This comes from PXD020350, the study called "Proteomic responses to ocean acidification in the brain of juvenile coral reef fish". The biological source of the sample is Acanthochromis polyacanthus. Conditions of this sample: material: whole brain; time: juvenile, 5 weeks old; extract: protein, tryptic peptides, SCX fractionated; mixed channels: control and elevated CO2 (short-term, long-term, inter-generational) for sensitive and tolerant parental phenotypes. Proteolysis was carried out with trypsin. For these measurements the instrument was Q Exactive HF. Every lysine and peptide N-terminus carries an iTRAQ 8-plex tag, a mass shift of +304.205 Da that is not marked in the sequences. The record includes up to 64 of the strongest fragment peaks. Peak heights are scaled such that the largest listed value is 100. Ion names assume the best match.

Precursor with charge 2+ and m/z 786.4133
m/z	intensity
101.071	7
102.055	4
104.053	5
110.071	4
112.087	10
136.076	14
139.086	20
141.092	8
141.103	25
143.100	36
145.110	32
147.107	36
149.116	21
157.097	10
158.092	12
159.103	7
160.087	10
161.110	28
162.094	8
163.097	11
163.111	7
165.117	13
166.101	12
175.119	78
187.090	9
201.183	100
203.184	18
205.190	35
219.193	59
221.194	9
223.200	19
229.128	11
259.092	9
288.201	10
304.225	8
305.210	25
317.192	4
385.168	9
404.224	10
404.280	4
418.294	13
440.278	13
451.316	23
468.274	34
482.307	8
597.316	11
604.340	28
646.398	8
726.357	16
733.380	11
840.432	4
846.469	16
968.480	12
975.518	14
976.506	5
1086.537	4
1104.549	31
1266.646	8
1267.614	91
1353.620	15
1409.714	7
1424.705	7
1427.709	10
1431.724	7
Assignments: 175.119 -> y1 | 317.192 -> y3 | 404.224 -> y4 | 604.340 -> y6 | 733.380 -> y7 | 846.469 -> y8 | 1104.549 -> y10 | 468.274 -> b1 | 597.316 -> b2 | 726.357 -> b3 | 968.480 -> b5 | 158.092 -> y1-NH3 | 229.128 -> y2-NH3 | 1086.537 -> y10-H2O | 440.278 -> a1 | 102.055 -> Imm-E | 112.087 -> Imm-R-NH3 | 136.076 -> Imm-Y | 305.210 -> tag ion
Rank 1: YEELESLSAAR
Estimated confidence: 99%
PTMs: only the fixed ones
Elemental formula: C61[13C]7H110N17[15N]O24
Calculated monoisotopic mass: 1570.8146 Da
Matched intensity: 30%
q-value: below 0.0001
Measured neutral mass: 1570.812 Da
Order not fixed by the main ion series: S6-L7